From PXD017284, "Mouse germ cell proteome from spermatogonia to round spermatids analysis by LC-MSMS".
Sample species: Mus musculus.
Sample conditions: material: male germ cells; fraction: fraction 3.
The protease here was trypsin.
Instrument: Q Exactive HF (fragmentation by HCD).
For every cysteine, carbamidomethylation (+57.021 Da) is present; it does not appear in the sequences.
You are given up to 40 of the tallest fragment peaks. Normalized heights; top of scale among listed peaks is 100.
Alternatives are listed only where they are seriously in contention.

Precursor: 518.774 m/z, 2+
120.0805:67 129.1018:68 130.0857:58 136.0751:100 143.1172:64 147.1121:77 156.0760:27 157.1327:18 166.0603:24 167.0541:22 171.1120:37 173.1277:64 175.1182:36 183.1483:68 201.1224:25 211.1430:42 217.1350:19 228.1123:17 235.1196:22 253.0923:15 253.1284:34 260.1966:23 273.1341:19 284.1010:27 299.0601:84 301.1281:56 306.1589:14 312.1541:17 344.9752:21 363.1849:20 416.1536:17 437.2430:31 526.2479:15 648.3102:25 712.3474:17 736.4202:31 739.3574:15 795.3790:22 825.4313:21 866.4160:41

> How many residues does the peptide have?
8 residues in total.

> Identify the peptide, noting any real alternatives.
1. YHDLTFLK: high

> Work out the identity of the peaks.
imm. F 120.0805
y1-18 129.1018
y1-17 130.0857
imm. Y 136.0751
y1 147.1121
y2 260.1966
a2 273.1341
b2 301.1281
b3 416.1536
y7^2+ 437.2430
y6 736.4202

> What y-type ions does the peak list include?
y1, y2, y6 and y7.

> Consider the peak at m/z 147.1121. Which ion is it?
The peak at m/z 147.1121 is the ion y1, which here means the last residue (K), charge 1+.

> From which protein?
Nucleolar pre-ribosomal-associated protein 1 (Urb1, Q571H0), residues 1439 to 1446.

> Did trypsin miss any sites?
None.